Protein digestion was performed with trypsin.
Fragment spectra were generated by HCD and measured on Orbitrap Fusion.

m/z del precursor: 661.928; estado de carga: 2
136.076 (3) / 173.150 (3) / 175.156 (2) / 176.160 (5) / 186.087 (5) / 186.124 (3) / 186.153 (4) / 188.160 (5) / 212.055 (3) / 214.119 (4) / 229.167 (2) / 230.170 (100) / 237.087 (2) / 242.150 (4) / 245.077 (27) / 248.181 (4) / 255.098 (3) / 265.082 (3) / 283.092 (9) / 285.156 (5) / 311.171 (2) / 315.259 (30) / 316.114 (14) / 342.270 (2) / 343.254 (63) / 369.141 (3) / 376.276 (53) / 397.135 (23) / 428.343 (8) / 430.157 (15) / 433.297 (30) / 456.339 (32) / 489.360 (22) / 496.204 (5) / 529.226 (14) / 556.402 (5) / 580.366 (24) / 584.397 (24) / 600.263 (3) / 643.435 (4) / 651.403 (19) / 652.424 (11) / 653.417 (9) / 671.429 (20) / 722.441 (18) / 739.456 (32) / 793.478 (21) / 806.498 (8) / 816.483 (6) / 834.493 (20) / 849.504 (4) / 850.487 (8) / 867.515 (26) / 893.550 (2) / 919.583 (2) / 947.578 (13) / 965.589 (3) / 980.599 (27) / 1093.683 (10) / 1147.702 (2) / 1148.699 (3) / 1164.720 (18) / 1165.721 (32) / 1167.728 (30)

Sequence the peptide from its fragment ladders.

Precursor neutral mass is 1321.841 Da (m/z 661.928, charge state 2+).

y ladder (C-terminus first), start = water + proton (19.018):
y1 376.276: +357.258 = K(+229.16)
y2 489.360: +113.084 = L/I
y3 652.424: +163.064 = Y
y4 739.456: +87.032 = S
y5 867.515: +128.059 = Q
y6 980.599: +113.084 = L/I
The last y ion falls 342.25 short of MH+, which corresponds to L/I with the terminal +229.16

b ladder, read from the N-terminal end, beginning with a proton (1.007):
b1 343.254: +342.247 = L/I with the terminal +229.16
b2 456.339: +113.085 = L/I
b3 584.397: +128.058 = Q
b4 671.429: +87.032 = S
b5 834.493: +163.064 = Y
b6 947.578: +113.085 = L/I
MH+ less water exceeds the last b ion by 357.26, corresponding to K(+229.16)

The matched peptide is (tmt)-LIQSYIK(tmt), calculated mass 1321.838 Da. The mass differences alone cannot distinguish L from I.

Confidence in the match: 0.99
Annotation: 136.076 -> imm. Y, 230.170 -> whole tag, 242.150 -> internal-IQ, 315.259 -> a1+, 343.254 -> b1+, 376.276 -> y1+, 428.343 -> a2+, 456.339 -> b2+, 489.360 -> y2+, 556.402 -> a3+, 584.397 -> b3+, 643.435 -> a4+, 652.424 -> y3+, 653.417 -> parent-NH3++, 671.429 -> b4+, 739.456 -> y4+, 806.498 -> a5+, 816.483 -> b5-H2O+, 834.493 -> b5+, 849.504 -> y5-H2O+, 850.487 -> y5-NH3+, 867.515 -> y5+, 919.583 -> a6+, 947.578 -> b6+, 980.599 -> y6+